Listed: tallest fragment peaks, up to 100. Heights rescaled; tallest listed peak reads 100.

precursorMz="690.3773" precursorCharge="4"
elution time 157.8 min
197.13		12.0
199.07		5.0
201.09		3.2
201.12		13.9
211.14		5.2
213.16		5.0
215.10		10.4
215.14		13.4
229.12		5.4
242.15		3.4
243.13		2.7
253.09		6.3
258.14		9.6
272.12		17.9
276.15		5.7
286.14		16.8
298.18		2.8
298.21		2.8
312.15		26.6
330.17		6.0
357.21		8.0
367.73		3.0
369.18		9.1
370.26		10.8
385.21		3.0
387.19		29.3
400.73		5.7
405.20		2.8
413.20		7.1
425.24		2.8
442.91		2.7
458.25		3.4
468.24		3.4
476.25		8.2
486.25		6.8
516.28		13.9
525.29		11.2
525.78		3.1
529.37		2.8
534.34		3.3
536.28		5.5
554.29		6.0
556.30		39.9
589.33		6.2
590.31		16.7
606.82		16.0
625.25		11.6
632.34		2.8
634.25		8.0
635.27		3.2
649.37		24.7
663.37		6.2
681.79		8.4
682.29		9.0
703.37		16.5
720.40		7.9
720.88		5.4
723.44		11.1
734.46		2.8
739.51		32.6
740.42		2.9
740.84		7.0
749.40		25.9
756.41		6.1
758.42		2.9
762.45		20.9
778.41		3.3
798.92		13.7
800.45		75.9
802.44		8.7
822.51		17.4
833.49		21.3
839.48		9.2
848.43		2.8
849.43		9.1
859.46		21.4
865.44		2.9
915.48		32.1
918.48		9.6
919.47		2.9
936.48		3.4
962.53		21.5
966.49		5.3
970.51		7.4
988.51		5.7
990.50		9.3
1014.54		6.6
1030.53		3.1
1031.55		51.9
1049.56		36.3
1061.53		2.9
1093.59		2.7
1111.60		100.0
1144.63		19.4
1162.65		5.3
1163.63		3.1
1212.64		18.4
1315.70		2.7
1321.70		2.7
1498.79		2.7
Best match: IALVHDIAESLVGDITPVDPIGKEEK
Match confidence: secure, 99%
Other possibilities: none
PTMs: none; Formula: C123H204N30O41; Precursor mass error: +0.0 ppm; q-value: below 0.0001; Source protein: 5'-deoxynucleotidase YBR242W (YBR242W, P38331); Order taken from the database: I1-L3, V4-H5, P20-I21, G22-K23, E25-K26
Peak assignments:
197.13 int(PV)
201.09 int(AE)
201.12 int(SL)
211.14 int(PI)
213.16 int(LV)
215.14 int(IT)
229.12 int(DI)
253.09 int(HD)
258.14 y2-18
272.12 int(VGD)
276.15 y2
286.14 int(GDI)
298.18 int(TPV)
298.21 b3
312.15 int(PVD)
330.17 int(ESL)
357.21 int(SLVG)
385.21 int(LVGD)
387.19 y3-18
400.73 y7^2
405.20 y3
413.20 int(TPVD)
425.24 int(VDPI)
458.25 y8^2
516.28 b10-18^2
525.29 b10^2
534.34 b5
556.30 y10^2
590.31 y5
606.82 y11^2
649.37 b6
663.37 y12^2
720.88 y13^2
734.46 a7
749.40 y14^2
762.45 b7
798.92 y15^2
800.45 y7
833.49 b8
915.48 y8
962.53 b9
990.50 y19-17^2
1014.54 y9
1031.55 b10-18
1049.56 b10
1093.59 y10-18
1111.60 y10
1144.63 b11-18
1162.65 b11
1212.64 y11
Probable second peptide in the scan: DVHDGHEENFSIVFAAMGVNLETAR/4 at m/z 690.33, with b2 215.10, y4 476.25, y5 589.33, y6 703.37, y7 802.44, y8 859.46

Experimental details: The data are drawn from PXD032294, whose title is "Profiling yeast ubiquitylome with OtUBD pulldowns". Sample: Saccharomyces cerevisiae. Proteins were proteolysed with trypsin. Spectra were acquired on Q Exactive.